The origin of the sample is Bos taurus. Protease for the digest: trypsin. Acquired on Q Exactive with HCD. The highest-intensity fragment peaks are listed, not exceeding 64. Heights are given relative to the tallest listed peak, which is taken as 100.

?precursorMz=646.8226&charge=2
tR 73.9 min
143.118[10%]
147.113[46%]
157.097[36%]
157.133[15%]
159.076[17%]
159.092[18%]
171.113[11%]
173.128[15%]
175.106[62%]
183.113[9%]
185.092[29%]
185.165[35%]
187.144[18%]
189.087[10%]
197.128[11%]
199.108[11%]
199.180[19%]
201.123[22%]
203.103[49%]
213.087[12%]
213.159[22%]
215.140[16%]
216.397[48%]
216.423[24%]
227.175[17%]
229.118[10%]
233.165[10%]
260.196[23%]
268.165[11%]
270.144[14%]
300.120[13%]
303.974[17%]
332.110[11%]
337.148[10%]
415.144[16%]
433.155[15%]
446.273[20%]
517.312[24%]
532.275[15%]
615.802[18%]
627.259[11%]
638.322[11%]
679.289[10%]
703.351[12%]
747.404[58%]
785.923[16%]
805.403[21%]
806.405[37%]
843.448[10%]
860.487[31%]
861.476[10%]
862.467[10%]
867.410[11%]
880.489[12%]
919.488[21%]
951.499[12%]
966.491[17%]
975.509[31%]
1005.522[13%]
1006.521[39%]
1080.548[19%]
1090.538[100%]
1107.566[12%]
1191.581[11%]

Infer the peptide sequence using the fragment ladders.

Precursor m/z 646.8226, charge 2+, neutral mass 1291.631 Da.

y-ion ladder, read starting at the C-terminus, from H2O plus a proton (19.018):
y1 147.113: +128.095 = K
y2 260.196: +113.083 = L/I
y3 446.273: +186.077 = W
y4 517.312: +71.039 = A
y6 747.404: +230.092 = perhaps E + T, or M + V (order unknown)
y7 860.487: +113.083 = L/I
y8 975.509: +115.022 = D
y9 1090.538: +115.029 = D
y10 1191.581: +101.043 = T
Final y -> MH+: 101.06 = T

From the N-terminus, the b series, with one proton (1.007) as its origin:
b2 203.103: +202.096 = perhaps A + M, or T + T (order unknown)
b4 433.155: +230.052 = maybe D + D

Sequence with mass gaps: TTDDL[230.092 Da]AWLK. Each L may be isoleucine.

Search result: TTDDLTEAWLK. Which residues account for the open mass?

230.092 = TE (calculated 230.090)
Total: 1291.630 Da calculated, 1291.631 Da from the precursor.

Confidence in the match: confident, 99%
Annotated peaks:
147.11: y1
159.09: W immonium
175.11: a2
185.09: b2-H2O
187.14: LT-CO internal
197.13: LT-H2O internal
201.12: DL-CO internal
203.10: b2
215.14: LT internal
229.12: DL internal
260.20: y2
300.12: b3-H2O
332.11: TDD internal
415.14: b4-H2O
433.16: b4
446.27: y3
517.31: y4
747.40: y6
843.45: y7-NH3
860.49: y7
975.51: y8
1090.54: y9
1191.58: y10